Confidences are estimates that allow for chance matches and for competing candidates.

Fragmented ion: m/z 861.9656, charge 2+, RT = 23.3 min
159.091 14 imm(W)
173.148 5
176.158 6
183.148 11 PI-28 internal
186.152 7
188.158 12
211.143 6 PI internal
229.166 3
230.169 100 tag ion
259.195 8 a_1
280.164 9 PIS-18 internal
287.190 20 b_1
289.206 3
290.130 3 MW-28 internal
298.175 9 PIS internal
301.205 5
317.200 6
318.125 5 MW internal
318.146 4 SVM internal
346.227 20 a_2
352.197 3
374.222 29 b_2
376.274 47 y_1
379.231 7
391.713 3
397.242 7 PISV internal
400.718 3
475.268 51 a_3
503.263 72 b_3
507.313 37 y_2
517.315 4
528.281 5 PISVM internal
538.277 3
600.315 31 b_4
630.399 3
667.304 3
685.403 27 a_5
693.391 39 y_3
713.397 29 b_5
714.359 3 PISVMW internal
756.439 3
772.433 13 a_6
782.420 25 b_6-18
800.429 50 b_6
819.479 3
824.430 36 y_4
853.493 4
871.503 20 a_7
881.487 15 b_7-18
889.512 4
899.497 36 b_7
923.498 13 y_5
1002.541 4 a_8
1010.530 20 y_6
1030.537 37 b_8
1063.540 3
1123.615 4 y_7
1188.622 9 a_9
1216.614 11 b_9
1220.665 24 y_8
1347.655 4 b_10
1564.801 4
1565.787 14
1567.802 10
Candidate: (+229.16)-GSEPISVMWMK(+229.16)
Confidence: near certain
Modifications: a TMT 6/10/11-plex tag on the N-terminus and a TMT 6/10/11-plex tag on K11
Molecular formula: C72[13C]8H129N15[15N]2O20S2
Cleavages seen: 10 of 10
Order not shown by the fragments: none

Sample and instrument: Proteins were cut into peptides with trypsin. Spectra were acquired by HCD fragmentation.